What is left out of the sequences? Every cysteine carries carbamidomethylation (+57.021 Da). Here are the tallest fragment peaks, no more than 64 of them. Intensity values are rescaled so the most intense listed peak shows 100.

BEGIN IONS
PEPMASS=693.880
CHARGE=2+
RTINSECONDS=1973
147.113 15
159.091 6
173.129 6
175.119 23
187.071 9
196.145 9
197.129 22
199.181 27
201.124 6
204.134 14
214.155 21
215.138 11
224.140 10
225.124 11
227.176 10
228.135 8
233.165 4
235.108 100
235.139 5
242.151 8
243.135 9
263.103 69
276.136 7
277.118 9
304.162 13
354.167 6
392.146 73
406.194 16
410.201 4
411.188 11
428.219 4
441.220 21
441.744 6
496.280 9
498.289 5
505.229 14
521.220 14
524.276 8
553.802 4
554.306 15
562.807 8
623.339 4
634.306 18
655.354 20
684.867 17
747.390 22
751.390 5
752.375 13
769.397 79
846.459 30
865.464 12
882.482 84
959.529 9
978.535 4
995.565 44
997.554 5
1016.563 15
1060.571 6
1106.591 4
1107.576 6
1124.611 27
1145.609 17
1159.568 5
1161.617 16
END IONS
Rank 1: QLEGIVILDSDGK (confidence 99%)
Modifications: none
Share of listed intensity explained: 24%
Order not shown by the fragments: Q1-L2, S10-D11
Fragment assignments:
- y(8), 846.459
- y(7), 747.390
- a(2), 214.155
- y(6), 634.306
- precursor-H2O^2, 684.867
- y(11), 1145.609
- y(4), 406.194
- y(10), 1016.563
- y(1), 147.113
- y(2), 204.134
- y(5), 521.220
- b(4)-NH3, 411.188
- b(2)-NH3, 225.124
- b(2)-H2O, 224.140
- b(2), 242.151
- b(5)-NH3, 524.276
- b(3)-NH3, 354.167
- b(4), 428.219
- b(6)-NH3, 623.339
- b(4)-H2O, 410.201

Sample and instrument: Experimental condition: organism: Plasmodium falciparum; strain: NF54; extract: streptavidin pull-down of biotinylated proteins; method: nanoLC-MS/MS Orbitrap Exploris 480 DDA positive mode. Enzymatic digestion was performed using trypsin. Fragmentation type: HCD.